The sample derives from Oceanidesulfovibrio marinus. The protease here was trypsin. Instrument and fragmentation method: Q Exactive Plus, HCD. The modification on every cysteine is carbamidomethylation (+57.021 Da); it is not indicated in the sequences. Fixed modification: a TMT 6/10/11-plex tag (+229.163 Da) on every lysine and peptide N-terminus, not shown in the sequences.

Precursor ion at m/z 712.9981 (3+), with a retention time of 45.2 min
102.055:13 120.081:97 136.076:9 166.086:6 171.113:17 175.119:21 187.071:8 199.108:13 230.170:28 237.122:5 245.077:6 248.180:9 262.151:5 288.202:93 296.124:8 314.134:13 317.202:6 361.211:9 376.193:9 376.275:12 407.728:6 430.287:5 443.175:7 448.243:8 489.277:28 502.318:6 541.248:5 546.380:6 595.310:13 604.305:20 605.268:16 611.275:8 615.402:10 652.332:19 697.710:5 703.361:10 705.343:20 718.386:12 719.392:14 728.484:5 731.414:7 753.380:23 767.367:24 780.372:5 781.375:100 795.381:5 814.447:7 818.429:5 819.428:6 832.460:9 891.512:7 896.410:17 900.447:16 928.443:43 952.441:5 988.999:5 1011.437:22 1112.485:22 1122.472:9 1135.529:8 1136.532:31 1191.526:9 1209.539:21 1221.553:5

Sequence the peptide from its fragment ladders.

A neutral mass of 2135.972 Da follows from the precursor at m/z 712.9981 with charge 3+.

y series, reading in from the C-terminus, initial value water plus a proton (19.018):
y1 175.119: +156.101 = R
y2 262.151: +87.032 = S
y3 376.193: +114.042 = N
y4 489.277: +113.084 = L/I
y5 604.305: +115.028 = D
y6 767.367: +163.062 = Y
y7 896.410: +129.043 = E
y8 1011.437: +115.027 = D
y9 1112.485: +101.048 = T
y10 1209.539: +97.054 = P
From the final y ion to the whole peptide (MH+): 927.44 = unidentified residues

b ions: N-terminus first, starting mass one proton (1.007):
b1 361.211: +360.204 = M with the terminal +229.16
b2 448.243: +87.032 = S
b3 595.310: +147.067 = F
b4 652.332: +57.022 = G
b5 781.375: +129.043 = E
b6 928.443: +147.068 = F

Matched to MSFGEFPTDEYDLNSR, 2135.967 Da calc. Caveat: nothing in these steps tells L from I.

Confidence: very high, 99%
Annotated peaks: 102.055 imm(E), 120.081 imm(F), 136.076 imm(Y), 171.113 int(PT-28), 175.119 y1, 187.071 int(GE), 199.108 int(PT), 230.170 whole tag, 245.077 int(DE), 262.151 y2, 296.124 int(PTD-18), 314.134 int(PTD), 361.211 b1, 376.193 y3, 443.175 int(PTDE), 448.243 b2, 489.277 y4, 595.310 b3, 604.305 y5, 605.268 y10^2, 652.332 b4, 753.380 a5, 767.367 y6, 781.375 b5, 896.410 y7, 900.447 a6, 928.443 b6, 1011.437 y8, 1112.485 y9, 1191.526 y10-18, 1209.539 y10